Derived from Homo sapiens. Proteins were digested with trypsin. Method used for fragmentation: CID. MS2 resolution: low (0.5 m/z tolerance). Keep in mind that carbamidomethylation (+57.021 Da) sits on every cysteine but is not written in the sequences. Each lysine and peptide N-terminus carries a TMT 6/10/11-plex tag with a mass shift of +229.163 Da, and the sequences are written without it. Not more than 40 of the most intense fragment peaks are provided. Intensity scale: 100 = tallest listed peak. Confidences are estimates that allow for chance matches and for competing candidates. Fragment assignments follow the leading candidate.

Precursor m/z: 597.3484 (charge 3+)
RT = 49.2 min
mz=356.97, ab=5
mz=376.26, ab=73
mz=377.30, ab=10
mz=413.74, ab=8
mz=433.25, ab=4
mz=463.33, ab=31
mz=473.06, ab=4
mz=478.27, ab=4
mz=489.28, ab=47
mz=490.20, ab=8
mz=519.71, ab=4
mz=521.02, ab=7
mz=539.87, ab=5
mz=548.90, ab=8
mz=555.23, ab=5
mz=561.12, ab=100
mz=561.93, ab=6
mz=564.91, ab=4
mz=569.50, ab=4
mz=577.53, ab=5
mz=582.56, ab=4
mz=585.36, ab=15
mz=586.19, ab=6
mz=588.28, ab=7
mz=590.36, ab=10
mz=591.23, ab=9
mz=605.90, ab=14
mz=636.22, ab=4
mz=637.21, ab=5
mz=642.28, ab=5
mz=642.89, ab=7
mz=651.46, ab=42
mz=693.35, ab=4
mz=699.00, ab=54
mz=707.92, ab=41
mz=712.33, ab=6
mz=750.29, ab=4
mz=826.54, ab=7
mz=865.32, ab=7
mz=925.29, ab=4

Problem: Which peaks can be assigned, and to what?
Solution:
376.26  y1 +K
489.28  y2 +L
590.36  y3 +T
750.29  y4 +C
865.32  y5 +D
433.25  y5^2
539.87  y7^2 +NV
712.33  b4
826.54  b5 +N
413.74  b5^2
463.33  b6^2 +V
651.46  b9^2 +DCT
707.92  b10^2 +L
699.00  b10-H2O^2
377.30  y1 isotope
490.20  y2 isotope

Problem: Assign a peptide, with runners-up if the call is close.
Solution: QLQINVDCTLK (very high)

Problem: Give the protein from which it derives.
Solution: TGF-beta-activated kinase 1 and MAP3K7-binding protein 3 (TAB3, Q8N5C8), residues 583 to 593.

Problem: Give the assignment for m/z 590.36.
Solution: m/z 590.36 represents y3, namely the last 3 residues (TLK), charge 1+.